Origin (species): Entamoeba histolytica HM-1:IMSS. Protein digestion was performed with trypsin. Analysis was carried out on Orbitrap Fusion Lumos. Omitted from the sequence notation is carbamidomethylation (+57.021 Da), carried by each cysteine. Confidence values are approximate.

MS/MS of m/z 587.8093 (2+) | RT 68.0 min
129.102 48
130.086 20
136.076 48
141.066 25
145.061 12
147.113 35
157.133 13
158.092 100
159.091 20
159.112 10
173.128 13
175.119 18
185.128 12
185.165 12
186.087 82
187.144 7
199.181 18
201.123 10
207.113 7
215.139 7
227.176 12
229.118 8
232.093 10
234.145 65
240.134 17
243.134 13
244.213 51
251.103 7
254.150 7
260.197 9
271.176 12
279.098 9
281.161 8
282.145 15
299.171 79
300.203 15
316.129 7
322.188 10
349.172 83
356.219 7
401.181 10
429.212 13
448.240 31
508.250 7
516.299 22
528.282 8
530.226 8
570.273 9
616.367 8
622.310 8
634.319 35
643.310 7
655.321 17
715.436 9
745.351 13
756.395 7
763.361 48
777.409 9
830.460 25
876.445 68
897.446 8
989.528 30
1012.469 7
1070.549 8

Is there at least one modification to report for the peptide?
Yes, the following: deamidation on N8.

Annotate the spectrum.
147.113 y1 +K; 234.145 y2 +S; 349.172 y3 +N(+0.98); 448.240 y4 +V; 634.319 y5 +W; 763.361 y6 +E; 876.445 y7 +L; 989.528 y8 +L; 186.087 b2 +NA; 299.171 b3 +L; 129.102 y1-H2O; 130.086 y1-NH3; 745.351 y6-H2O; 281.161 b3-H2O; 282.145 b3-NH3; 158.092 a2; 271.176 a3; 157.133 int AL-CO; 185.128 int AL; 199.181 int LL-CO; 215.139 int LE-CO; 227.176 int LL; 243.134 int LE; 316.129 int EW; 356.219 int LLE; 401.181 int WVN(+0.98); 429.212 int LEW; 528.282 int LEWV; 530.226 int EWVN(+0.98); 159.091 Imm-W

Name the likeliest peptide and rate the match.
NALLEWVN(+0.98)SK
Est. probability: 99%